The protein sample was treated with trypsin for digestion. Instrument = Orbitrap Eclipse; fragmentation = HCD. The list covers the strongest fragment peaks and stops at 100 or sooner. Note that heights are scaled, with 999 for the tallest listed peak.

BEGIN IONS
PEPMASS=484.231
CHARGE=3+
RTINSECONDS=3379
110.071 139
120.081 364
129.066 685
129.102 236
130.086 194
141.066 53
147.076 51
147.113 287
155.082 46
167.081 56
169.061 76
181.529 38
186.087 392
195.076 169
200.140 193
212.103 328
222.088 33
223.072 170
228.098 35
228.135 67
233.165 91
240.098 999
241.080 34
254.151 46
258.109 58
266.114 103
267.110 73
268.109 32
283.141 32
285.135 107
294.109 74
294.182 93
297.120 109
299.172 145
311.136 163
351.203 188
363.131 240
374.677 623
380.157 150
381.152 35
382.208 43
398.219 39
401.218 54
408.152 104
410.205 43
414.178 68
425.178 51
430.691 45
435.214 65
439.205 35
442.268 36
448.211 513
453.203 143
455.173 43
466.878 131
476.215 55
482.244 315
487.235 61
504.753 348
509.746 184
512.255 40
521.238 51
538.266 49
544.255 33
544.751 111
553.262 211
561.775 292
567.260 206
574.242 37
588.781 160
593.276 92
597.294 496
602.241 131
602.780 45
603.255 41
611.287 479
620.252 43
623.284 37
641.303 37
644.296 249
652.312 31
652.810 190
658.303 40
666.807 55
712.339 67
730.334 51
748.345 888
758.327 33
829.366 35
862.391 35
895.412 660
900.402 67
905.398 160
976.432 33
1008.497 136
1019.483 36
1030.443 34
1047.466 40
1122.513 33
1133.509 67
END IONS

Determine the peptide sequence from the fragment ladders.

A neutral mass of 1449.671 Da follows from the precursor at m/z 484.231 with charge 3+.

From the C-terminus, the y series, with water plus one proton (19.018) as its origin:
y1 147.113: +128.095 = K
y2 294.182: +147.069 = F
y3 351.203: +57.021 = G
y4 482.244: +131.041 = M
y5 611.287: +129.043 = E
y6 748.345: +137.058 = H
y7 895.412: +147.067 = F
y8 1008.497: +113.085 = L/I
Gap from the last y ion to MH+: 442.18 = a stretch of undetermined residues

Result: [gap 442.18]LFHEMGFK, incomplete where a mass is shown. Any L could be I.

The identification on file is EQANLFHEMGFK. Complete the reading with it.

442.18 = EQAN (calculated 442.181)
Calculated mass 1449.671 Da; observed 1449.671 Da.

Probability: 0.99
Matched peaks: 110.071 [imm(H)] | 120.081 [imm(F)] | 129.102 [y1-H2O] | 130.086 [y1-NH3] | 147.113 [y1] | 186.087 [AN internal] | 200.140 [NL-CO internal] | 228.135 [NL internal] | 240.098 [b2-H2O] | 241.080 [b2-NH3] | 258.109 [b2] | 267.110 [HE internal] | 285.135 [FH internal] | 294.182 [y2] | 299.172 [ANL internal] | 311.136 [b3-H2O] | 351.203 [y3] | 374.677 [y6++] | 398.219 [LFH internal] | 414.178 [FHE internal] | 425.178 [b4-H2O] | 439.205 [y7-H2O++] | 448.211 [y7++] | 455.173 [HEMG internal] | 482.244 [y4] | 504.753 [y8++] | 538.266 [b5-H2O] | 553.262 [y9-NH3++] | 561.775 [y9++] | 588.781 [y10-NH3++] | 593.276 [y5-H2O] | 597.294 [y10++] | 611.287 [y5] | 652.312 [y11-H2O++] | 652.810 [y11-NH3++] | 730.334 [y6-H2O] | 748.345 [y6] | 895.412 [y7] | 1008.497 [y8]